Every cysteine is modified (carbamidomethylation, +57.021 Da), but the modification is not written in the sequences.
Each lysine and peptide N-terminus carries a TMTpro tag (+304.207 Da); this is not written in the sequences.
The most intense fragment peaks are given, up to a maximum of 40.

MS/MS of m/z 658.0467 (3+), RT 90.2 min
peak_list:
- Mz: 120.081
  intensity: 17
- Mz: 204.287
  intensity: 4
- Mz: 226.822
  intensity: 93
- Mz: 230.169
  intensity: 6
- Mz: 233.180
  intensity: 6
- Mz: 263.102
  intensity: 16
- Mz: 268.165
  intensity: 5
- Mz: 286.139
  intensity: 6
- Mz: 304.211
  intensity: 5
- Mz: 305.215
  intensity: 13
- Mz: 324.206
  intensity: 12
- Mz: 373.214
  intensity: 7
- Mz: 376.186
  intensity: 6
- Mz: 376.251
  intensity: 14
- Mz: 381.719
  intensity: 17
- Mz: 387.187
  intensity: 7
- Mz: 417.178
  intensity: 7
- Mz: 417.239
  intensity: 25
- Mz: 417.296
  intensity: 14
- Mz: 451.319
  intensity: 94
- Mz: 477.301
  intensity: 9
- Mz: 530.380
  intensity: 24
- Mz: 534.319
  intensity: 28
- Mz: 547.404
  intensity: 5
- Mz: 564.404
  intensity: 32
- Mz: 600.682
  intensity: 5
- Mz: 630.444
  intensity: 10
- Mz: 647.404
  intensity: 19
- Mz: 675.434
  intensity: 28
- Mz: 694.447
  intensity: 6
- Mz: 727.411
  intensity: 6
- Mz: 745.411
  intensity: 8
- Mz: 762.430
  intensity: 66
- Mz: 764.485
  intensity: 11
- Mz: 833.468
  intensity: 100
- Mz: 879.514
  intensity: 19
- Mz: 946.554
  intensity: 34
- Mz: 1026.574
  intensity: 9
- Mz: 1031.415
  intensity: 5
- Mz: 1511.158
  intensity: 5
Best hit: ATGLDALFDAT(+27.99)IK
Confidence: medium, 65%
Other candidates: ATGLDALFDAT(+27.99)LK (very low, 25%)
Labelled peaks (best match):
m/z 120.08: Imm-F
m/z 263.10: int(FD)
m/z 286.14: int(GLD)
m/z 305.22: cleaved tag
m/z 376.19: int(LFD)
m/z 376.25: b1
m/z 387.19: int(TGLD)
m/z 451.32: y1
m/z 477.30: b2
m/z 534.32: b3
m/z 564.40: y2
m/z 647.40: b4
m/z 675.43: y3-H2O
m/z 762.43: b5
m/z 764.49: y4
m/z 833.47: b6
m/z 879.51: y5
m/z 946.55: b7
m/z 1026.57: y6

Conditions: Digestion enzyme: trypsin. Instrument | Orbitrap Fusion Lumos.